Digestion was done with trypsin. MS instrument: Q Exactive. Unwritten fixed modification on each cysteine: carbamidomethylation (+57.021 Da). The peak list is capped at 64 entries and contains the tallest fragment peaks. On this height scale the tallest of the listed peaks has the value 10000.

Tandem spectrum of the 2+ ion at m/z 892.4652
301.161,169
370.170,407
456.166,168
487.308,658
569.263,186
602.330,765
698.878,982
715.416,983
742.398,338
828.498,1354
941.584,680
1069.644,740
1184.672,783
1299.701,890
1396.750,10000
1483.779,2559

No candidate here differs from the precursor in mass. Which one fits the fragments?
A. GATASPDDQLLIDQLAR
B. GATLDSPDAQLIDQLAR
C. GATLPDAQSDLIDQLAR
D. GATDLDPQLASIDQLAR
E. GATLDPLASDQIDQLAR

A: GATASPDDQLLIDQLAR.

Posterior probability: 99%
Fragment ions: y12 1396.750, y13 1483.779, y7 828.498, y6 715.416, y12^2 698.878, y11 1299.701, y10 1184.672, y5 602.330, y9 1069.644, y8 941.584, y4 487.308, b5-18 370.170, y13^2 742.398, PDDQL internal 569.263